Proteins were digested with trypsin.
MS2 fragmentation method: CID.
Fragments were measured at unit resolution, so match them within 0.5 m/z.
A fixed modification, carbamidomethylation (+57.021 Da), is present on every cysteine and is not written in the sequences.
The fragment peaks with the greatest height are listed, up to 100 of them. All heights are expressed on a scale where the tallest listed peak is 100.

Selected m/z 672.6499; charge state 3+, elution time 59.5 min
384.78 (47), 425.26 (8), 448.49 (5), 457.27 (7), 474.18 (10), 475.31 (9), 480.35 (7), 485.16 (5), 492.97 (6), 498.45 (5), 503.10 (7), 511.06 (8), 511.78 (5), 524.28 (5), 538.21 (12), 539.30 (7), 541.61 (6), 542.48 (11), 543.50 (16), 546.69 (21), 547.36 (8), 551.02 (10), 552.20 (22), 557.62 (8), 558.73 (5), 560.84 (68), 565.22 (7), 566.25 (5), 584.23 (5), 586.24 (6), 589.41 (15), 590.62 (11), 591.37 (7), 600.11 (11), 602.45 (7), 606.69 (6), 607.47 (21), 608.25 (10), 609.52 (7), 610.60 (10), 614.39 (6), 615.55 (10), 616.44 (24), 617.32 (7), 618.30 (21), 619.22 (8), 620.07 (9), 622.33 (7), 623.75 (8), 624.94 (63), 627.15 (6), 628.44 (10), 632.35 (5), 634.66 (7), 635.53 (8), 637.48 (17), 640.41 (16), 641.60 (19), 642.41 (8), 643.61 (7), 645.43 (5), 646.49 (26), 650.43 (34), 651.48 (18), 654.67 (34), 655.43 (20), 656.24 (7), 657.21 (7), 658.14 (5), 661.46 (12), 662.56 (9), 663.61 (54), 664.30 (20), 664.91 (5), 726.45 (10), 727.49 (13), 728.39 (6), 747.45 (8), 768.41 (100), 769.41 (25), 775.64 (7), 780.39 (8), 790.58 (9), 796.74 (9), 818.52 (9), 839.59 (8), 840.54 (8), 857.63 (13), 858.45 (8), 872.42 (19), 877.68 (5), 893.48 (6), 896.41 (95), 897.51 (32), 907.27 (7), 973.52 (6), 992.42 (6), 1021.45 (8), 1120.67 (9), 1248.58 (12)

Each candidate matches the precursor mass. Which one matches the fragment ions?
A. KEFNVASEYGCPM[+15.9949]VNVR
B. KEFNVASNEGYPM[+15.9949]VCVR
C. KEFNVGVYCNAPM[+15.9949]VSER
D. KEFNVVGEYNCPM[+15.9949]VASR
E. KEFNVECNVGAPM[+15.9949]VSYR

Answer: E (KEFNVECNVGAPM[+15.9949]VSYR).

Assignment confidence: 99%
Assignments: 425.26 (y3), 524.28 (y4), 768.41 (y6), 384.78 (y6^2), 896.41 (y8), 498.45 (y9^2), 618.30 (b5), 907.27 (b7), 1021.45 (b8), 511.06 (b8^2), 1120.67 (b9), 560.84 (b9^2), 589.41 (b10^2), 1248.58 (b11), 624.94 (b11^2), 796.74 (b14^2), 664.30 (b12-H2O^2), 619.22 (b5 13C), 769.41 (y6 13C), 897.51 (y8 13C)